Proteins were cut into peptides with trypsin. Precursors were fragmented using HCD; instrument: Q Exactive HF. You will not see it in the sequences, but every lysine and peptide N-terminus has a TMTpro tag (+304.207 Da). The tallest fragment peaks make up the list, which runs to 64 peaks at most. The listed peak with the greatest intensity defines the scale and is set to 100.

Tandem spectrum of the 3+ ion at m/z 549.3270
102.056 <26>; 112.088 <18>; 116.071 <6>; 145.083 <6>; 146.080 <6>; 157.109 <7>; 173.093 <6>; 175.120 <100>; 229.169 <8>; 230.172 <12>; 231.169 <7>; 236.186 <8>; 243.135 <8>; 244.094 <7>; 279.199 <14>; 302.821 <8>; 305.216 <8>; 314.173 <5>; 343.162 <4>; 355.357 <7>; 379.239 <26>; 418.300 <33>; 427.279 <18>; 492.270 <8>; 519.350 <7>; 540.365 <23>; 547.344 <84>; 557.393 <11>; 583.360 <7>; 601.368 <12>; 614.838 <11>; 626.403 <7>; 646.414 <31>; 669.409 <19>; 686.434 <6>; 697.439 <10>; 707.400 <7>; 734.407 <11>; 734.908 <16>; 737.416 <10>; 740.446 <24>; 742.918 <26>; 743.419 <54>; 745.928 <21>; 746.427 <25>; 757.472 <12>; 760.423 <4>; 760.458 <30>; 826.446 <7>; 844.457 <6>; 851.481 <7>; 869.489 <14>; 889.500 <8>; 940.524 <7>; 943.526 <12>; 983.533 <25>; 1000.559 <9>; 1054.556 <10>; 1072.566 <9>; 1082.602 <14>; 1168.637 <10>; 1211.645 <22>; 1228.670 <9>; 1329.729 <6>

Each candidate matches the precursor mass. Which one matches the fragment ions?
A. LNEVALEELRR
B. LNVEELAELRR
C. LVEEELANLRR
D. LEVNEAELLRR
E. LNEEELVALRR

D fits best.

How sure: 0.99
Fragment annotation:
102.06: imm. E
112.09: imm. R-NH3
157.11: y1-H2O
175.12: y1
243.14: internal EL
244.09: internal NE
279.20: y4 2+
305.22: cleaved tag
314.17: internal AEL
343.16: internal EVN
379.24: y6 2+
418.30: b1
427.28: y3-NH3
492.27: y8-NH3 2+
519.35: a2
540.37: y4-NH3
547.34: b2
557.39: y4
614.84: y10 2+
646.41: b3
669.41: y5-NH3
686.43: y5
740.45: y6-NH3
757.47: y6
760.46: b4
869.49: y7-NH3
889.50: b5
983.53: y8-NH3
1000.56: y8
1082.60: y9-NH3
1211.65: y10-NH3
1228.67: y10